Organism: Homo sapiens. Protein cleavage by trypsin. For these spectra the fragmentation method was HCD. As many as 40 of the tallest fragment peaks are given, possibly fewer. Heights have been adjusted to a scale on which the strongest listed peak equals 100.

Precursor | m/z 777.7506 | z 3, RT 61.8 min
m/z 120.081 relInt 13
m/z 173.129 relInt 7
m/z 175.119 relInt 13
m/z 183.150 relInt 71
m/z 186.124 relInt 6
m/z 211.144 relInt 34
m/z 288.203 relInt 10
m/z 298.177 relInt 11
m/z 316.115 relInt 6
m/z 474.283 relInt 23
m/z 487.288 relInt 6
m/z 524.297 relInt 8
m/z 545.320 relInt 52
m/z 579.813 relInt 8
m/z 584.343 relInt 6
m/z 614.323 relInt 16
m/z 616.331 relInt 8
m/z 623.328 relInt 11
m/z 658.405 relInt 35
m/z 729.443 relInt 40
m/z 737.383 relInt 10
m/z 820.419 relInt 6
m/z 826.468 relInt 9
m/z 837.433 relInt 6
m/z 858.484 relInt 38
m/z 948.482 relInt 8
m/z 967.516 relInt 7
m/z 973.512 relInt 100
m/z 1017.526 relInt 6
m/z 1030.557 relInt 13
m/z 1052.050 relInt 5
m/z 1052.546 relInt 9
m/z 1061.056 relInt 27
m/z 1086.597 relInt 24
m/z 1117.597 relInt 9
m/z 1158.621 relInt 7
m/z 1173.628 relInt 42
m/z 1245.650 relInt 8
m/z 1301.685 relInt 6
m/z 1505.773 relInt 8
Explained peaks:
m/z 175.119: y1
m/z 288.203: y2
m/z 474.283: y3
m/z 545.320: y4
m/z 658.405: y5
m/z 729.443: y6
m/z 858.484: y7
m/z 973.512: y8
m/z 1086.597: y9
m/z 1173.628: y10
m/z 1301.685: y11
m/z 1505.773: y13
m/z 1061.056: y19++
m/z 1117.597: y20++
m/z 211.144: b2
m/z 298.177: b3
m/z 584.343: b6
m/z 826.468: b8
m/z 1030.557: b10
m/z 1158.621: b11
m/z 579.813: b11++
m/z 1245.650: b12
m/z 623.328: b12++
m/z 737.383: b14++
m/z 1052.050: y19-H2O++
m/z 1052.546: y19-NH3++
m/z 614.323: b12-H2O++
m/z 183.150: a2
m/z 186.124: int(GK)
m/z 316.115: int(DEA)
m/z 120.081: Imm-F
Possible peptides:
1. PLSTGKLEGFQSIDEAIAWLR | 99%
Calculated monoisotopic mass: 2330.2270 Da
Intensity explained: 92%
Bonds covered: 16 of 20
Organism: Homo sapiens
Observed mass: 2330.230 Da